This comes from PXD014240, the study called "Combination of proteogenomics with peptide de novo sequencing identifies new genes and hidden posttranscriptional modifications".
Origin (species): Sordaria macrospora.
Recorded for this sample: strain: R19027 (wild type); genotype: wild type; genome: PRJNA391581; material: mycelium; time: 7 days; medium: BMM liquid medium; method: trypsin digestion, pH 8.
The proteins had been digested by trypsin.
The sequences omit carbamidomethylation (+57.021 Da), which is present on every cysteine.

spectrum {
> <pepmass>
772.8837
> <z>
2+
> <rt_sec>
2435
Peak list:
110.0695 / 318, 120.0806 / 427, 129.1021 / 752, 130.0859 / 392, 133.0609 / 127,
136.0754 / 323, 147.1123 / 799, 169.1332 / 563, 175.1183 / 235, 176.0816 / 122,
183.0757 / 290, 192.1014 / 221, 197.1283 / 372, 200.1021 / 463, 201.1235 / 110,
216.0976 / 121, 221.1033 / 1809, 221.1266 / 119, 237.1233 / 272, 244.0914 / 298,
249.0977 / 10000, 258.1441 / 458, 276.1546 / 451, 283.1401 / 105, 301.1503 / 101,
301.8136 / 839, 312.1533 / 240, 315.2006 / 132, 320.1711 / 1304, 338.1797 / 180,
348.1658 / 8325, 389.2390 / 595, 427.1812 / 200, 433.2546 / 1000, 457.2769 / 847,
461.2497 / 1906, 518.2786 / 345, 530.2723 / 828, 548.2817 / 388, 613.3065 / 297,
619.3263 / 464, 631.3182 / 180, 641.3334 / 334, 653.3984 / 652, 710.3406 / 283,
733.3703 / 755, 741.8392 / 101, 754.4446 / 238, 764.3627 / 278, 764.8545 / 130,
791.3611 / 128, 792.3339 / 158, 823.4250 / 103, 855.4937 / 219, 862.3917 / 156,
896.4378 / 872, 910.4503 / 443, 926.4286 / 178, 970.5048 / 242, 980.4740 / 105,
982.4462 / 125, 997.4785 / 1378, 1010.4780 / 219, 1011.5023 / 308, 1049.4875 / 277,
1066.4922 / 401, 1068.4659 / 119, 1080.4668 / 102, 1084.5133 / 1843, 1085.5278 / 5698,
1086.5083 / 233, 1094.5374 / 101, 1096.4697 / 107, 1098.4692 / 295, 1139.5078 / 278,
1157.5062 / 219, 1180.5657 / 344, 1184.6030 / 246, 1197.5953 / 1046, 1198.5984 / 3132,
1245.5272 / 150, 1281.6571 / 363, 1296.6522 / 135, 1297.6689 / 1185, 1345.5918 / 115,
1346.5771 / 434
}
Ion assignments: 147.1123 is y1+ | 276.1546 is y2+ | 389.2390 is y3+ | 518.2786 is y4+ | 619.3263 is y5+ | 733.3703 is y6+ | 896.4378 is y7+ | 997.4785 is y8+ | 1084.5133 is y9+ | 1197.5953 is y10+ | 249.0977 is b2+ | 348.1658 is b3+ | 461.2497 is b4+ | 548.2817 is b5+ | 926.4286 is b8+ | 129.1021 is y1-H2O+ | 130.0859 is y1-NH3+ | 258.1441 is y2-H2O+ | 1066.4922 is y9-H2O+ | 1180.5657 is y10-NH3+ | 530.2723 is b5-H2O+ | 631.3182 is b6-H2O+ | 221.1033 is a2+ | 320.1711 is a3+ | 433.2546 is a4+ | 764.3627 is p-NH3++ | 201.1235 is internal-LS | 216.0976 is internal-NT | 110.0695 is imm H | 136.0754 is imm Y
ID: [Glu->pyro-Glu]-EHVLSTYNTELEK - 75%
Measured neutral mass: 1543.753 Da